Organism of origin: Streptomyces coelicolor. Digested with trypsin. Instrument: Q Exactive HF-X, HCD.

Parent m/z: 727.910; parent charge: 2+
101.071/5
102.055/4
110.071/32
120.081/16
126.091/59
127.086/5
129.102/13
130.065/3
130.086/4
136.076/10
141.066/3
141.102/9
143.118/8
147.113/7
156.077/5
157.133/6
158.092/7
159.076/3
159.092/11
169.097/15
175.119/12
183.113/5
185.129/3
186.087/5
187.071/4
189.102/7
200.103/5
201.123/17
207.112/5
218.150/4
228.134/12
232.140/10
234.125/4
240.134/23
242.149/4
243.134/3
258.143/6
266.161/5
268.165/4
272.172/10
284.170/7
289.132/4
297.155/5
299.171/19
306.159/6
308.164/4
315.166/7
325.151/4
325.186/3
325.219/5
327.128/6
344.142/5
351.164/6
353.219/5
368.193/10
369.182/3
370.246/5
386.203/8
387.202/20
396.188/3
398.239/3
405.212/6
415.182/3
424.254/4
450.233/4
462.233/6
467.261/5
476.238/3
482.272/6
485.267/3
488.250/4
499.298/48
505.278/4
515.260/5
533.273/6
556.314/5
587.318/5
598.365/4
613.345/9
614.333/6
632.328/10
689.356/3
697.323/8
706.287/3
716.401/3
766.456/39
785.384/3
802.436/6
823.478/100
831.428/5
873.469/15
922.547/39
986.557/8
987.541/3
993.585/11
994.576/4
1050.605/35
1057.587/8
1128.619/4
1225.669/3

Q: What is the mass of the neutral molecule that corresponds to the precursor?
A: 1453.805 Da, the result of (m/z minus 1.00728) times 2.

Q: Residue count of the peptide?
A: 15 residues in total.

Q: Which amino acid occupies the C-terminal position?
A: Arginine, symbol R.

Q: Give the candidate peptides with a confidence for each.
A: {"FSK[+42.0106]GAVGPAVPAVGR": "99%"}

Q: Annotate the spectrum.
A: y1+ at 175.119 | y2+ at 232.140 | y5+ at 499.298 | y6+ at 598.365 | y8+ at 766.456 | y9+ at 823.478 | y10+ at 922.547 | y11+ at 993.585 | y12+ at 1050.605 | b3+ at 405.212 | b4+ at 462.233 | b5+ at 533.273 | b7+ at 689.356 | y1-NH3+ at 158.092 | y5-NH3+ at 482.272 | b3-H2O+ at 387.202 | b5-H2O+ at 515.260 | b6-H2O+ at 614.333 | a2+ at 207.112 | a5+ at 505.278 | internal PA-CO at 141.102 | internal PA at 169.097 | internal K[+42.0106]G at 228.134 | internal SK[+42.0106]-H2O at 240.134 | internal SK[+42.0106] at 258.143 | internal PAV at 268.165 | internal SK[+42.0106]G-H2O at 297.155 | internal K[+42.0106]GA at 299.171 | internal SK[+42.0106]G at 315.166 | internal AVGP at 325.186 | internal SK[+42.0106]GA at 386.203 | internal K[+42.0106]GAV at 398.239 | Imm-F at 120.081 | Imm-K(ac)-NH3 at 126.091 | Imm-K(ac) at 143.118